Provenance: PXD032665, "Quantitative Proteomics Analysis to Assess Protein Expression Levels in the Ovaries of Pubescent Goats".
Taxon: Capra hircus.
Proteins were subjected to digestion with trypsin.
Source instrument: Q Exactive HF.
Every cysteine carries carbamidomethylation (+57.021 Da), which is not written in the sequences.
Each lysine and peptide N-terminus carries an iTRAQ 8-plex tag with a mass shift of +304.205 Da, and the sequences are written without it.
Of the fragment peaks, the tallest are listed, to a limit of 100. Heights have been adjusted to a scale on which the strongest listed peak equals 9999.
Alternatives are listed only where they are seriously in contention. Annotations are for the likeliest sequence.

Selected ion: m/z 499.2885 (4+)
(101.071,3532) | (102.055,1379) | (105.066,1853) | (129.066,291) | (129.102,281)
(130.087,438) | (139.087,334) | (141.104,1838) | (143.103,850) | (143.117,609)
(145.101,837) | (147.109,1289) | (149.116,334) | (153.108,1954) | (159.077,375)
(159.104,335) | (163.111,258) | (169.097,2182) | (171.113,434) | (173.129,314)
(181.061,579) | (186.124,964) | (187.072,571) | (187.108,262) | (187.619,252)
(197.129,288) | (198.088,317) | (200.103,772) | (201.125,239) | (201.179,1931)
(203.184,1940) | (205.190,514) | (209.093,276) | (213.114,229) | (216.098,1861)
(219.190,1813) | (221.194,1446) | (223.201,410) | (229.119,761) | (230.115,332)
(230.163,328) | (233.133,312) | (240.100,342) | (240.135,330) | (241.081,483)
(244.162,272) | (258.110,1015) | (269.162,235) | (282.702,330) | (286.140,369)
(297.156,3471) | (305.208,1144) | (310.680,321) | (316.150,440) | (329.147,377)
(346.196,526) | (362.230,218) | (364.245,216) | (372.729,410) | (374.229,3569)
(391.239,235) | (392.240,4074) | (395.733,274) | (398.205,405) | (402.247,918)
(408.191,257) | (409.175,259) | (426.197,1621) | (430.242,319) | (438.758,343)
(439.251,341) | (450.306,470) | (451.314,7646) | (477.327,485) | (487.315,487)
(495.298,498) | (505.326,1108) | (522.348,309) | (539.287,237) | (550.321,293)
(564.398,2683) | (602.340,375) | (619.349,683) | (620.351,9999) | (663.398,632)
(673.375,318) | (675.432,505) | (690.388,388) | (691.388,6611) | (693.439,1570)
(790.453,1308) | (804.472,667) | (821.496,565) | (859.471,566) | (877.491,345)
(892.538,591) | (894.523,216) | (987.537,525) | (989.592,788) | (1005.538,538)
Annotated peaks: y1 at 451.314, y2 at 564.398, y2²⁺ at 282.702, y3 at 693.439, y4 at 821.496, y5 at 892.538, y6 at 989.592, y6²⁺ at 495.298, b1 at 392.240, b2 at 505.326, b3 at 620.351, b4 at 691.388, b5 at 790.453, b6 at 877.491, b7 at 1005.538, y3-H2O at 675.432, y4-NH3 at 804.472, y4-H2O²⁺ at 402.247, y7-H2O²⁺ at 550.321, b2-H2O at 487.315, b3-H2O at 602.340, b4-H2O at 673.375, b6-H2O at 859.471, b7-H2O at 987.537, a1 at 364.245, a2 at 477.327, a4 at 663.398, int AV-CO at 143.117, int PA at 169.097, int AV at 171.113, int VS at 187.108, int AQ at 200.103, int SQ at 216.098, int LD at 229.119, int DAV at 286.140, int QPA at 297.156, int PAQE at 426.197, imm. Q at 101.071, imm. E at 102.055, whole tag at 305.208
Sequence: SLDAVSQPAQELK - confident
Modified residues: only the fixed ones | Chemical formula: C73[13C]14H148N22[15N]2O28 | Calculated monoisotopic mass: 1993.1305 Da | Precursor mass error: -2.8 ppm | Explained intensity: 63% | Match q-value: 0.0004 | Observed mass: 1993.125 Da | Stretches of unproven order: none